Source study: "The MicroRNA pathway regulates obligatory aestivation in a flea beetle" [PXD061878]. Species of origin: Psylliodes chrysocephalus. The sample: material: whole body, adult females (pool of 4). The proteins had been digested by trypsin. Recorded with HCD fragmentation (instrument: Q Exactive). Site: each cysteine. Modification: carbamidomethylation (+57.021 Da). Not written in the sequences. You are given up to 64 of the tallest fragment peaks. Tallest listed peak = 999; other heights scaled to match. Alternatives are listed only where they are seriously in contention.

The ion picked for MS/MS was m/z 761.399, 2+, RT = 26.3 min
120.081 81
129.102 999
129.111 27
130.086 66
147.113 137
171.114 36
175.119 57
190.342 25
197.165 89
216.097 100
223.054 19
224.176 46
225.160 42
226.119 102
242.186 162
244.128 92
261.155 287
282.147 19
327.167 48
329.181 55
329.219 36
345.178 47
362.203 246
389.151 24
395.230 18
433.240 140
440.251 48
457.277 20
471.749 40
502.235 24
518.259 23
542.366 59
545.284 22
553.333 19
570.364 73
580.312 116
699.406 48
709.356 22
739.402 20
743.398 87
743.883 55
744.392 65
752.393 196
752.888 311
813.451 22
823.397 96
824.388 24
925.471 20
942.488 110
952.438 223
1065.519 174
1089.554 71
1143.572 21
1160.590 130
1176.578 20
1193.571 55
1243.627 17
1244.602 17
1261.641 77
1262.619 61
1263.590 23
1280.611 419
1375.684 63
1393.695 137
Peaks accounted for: immonium F at 120.081, y1-H2O at 129.102, y1-NH3 at 130.086, y1 at 147.113, internal-SQ at 216.097, b2-H2O at 224.176, b2-NH3 at 225.160, b2 at 242.186, y2-NH3 at 244.128, y2 at 261.155, internal-LSQ at 329.181, b3 at 329.219, y3-NH3 at 345.178, y3 at 362.203, y4 at 433.240, b4-NH3 at 440.251, b4 at 457.277, b8(2+) at 471.749, a5 at 542.366, b9(2+) at 545.284, b5-NH3 at 553.333, b5 at 570.364, y5 at 580.312, b6 at 699.406, y6 at 709.356, parent-H2O(2+) at 752.393, parent-NH3(2+) at 752.888, b7 at 813.451, y7 at 823.397, b8-NH3 at 925.471, b8 at 942.488, y8 at 952.438, y9 at 1065.519, b9 at 1089.554, b10-NH3 at 1143.572, b10 at 1160.590, y10 at 1193.571, b11-H2O at 1243.627, b11-NH3 at 1244.602, b11 at 1261.641, y11-NH3 at 1263.590, y11 at 1280.611, b12 at 1375.684, y12 at 1393.695
Best hit: KLSQIENEFATNK
Estimated confidence: firm
Mods: none
Monoisotopic mass: 1520.7835 Da
Matched intensity: 86%
Backbone bonds with an ion: 12 of 12
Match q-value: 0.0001
From protein: Tropomyosin (PSYICH_LOCUS13360, A0A9P0GJV2)
Protein's organism: Psylliodes chrysocephalus
Observed mass: 1520.783 Da
Residues the ladder does not order: none